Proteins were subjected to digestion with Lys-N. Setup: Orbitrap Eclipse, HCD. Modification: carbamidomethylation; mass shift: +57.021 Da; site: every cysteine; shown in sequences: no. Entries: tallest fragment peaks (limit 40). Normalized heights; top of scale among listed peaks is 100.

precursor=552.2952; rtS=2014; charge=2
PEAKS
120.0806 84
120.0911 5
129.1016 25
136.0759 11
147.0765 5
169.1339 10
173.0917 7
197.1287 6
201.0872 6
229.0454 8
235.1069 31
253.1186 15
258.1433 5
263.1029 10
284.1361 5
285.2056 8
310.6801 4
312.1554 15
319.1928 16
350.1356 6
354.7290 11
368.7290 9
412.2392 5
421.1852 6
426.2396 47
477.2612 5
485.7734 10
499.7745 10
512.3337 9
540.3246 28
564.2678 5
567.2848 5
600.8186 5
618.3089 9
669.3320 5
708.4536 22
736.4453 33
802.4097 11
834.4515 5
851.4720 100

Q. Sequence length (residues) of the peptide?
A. 10 residues in total.

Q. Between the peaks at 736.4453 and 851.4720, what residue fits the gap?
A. That is a gap of 115.0267, so it matches aspartate (D) (residue mass 115.0269).

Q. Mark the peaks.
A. [(120.0806, "F immonium"), (169.1339, "int PV-CO"), (197.1287, "int PV"), (235.1069, "y2-H2O"), (253.1186, "y2"), (263.1029, "int DF"), (285.2056, "b2"), (310.6801, "b6-NH3++"), (312.1554, "int PVD"), (319.1928, "b6++"), (350.1356, "y3-H2O"), (368.7290, "b7++"), (426.2396, "b8++"), (499.7745, "b9++"), (512.3337, "a5"), (540.3246, "b5"), (564.2678, "y5"), (708.4536, "a7"), (736.4453, "b7"), (834.4515, "b8-NH3"), (851.4720, "b8")]

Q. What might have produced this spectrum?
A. {"KRPSAPVDFS": 0.99}